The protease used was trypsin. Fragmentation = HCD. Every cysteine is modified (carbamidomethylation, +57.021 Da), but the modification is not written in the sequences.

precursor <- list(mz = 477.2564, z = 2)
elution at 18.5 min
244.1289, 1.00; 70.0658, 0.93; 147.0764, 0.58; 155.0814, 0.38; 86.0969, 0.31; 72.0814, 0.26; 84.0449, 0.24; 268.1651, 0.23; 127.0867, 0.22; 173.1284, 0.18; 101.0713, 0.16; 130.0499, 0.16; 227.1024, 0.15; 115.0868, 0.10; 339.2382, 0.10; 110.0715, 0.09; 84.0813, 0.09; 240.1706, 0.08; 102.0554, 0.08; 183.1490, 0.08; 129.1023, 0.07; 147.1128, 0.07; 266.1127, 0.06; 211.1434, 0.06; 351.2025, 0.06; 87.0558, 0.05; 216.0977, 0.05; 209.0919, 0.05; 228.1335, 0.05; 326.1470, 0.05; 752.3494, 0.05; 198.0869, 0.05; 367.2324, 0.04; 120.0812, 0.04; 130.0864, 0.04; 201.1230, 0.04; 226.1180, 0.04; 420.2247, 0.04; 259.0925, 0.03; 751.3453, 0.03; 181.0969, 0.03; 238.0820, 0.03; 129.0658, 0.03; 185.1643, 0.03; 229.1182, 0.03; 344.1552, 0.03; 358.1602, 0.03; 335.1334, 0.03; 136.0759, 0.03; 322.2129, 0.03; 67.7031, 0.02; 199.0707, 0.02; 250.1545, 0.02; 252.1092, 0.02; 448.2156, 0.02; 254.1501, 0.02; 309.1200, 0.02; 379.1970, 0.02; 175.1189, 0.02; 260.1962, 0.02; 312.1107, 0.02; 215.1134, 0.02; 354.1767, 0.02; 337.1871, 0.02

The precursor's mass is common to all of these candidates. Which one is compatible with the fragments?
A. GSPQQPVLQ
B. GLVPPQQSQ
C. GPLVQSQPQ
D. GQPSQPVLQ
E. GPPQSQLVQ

C: GPLVQSQPQ.

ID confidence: highly likely, 95%
Peak assignments: {"70.0658": "imm. P", "72.0814": "imm. V", "84.0449": "imm. Q-17", "86.0969": "imm. L/I", "101.0713": "imm. Q", "127.0867": "a2", "129.0658": "y1-18", "130.0499": "y1-17", "147.0764": "y1", "155.0814": "b2", "183.1490": "internal-PL-28", "198.0869": "internal-QS-18", "211.1434": "internal-PL", "216.0977": "internal-QS", "226.1180": "y2-18", "227.1024": "y2-17", "228.1335": "internal-VQ", "240.1706": "a3", "244.1289": "y2", "250.1545": "b3-18", "268.1651": "b3", "326.1470": "internal-QSQ-18", "339.2382": "a4", "344.1552": "internal-QSQ", "354.1767": "y3-18", "367.2324": "b4"}